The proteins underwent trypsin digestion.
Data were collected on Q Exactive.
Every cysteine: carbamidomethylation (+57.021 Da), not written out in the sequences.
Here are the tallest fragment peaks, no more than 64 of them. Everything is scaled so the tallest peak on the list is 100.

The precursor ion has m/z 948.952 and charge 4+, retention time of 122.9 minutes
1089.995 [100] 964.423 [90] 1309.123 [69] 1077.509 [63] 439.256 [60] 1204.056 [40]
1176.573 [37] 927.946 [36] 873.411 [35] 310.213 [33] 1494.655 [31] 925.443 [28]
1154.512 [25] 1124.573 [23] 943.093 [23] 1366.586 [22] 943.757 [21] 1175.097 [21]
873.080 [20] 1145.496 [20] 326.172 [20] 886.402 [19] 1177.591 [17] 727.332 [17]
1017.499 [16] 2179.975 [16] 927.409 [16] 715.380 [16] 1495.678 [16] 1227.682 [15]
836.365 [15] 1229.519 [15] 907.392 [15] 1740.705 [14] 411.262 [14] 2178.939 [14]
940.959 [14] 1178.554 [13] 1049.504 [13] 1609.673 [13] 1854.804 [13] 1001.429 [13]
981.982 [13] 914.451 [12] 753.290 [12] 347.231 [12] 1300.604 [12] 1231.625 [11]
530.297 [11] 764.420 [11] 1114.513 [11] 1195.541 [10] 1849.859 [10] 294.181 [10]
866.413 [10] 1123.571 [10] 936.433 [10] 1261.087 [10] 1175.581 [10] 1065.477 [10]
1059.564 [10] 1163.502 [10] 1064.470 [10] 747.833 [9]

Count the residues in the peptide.
The peptide is 34 residues long.

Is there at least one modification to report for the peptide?
No modification to report.

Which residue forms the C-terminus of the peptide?
That is lysine (K).

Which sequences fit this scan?
YAALCQEAGIVPIVEPEVLMDGAHDIDTCYDVTK (prob. 99%)

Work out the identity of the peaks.
310.213,internal IVP
326.172,internal VEP
347.231,y3
439.256,internal PIVE
747.833,y13 2+
836.365,b7
873.080,y23 3+
873.411,y23 3+ M+1
886.402,y7
907.392,b8
927.409,y16 2+
936.433,a9
964.423,b9
1001.429,y8
1077.509,b10
1089.995,y19 2+
1114.513,y9
1145.496,y20-H2O 2+
1154.512,y20 2+
1176.573,b11
1195.541,y21-NH3 2+
1204.056,y21 2+
1300.604,y23-NH3 2+
1309.123,y23 2+
1366.586,y11
1494.655,y13
1609.673,y14
1740.705,y15

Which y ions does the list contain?
y3, y7, y8, y9, y11, y13, y14, y15, y16, y19, y20, y21 and y23.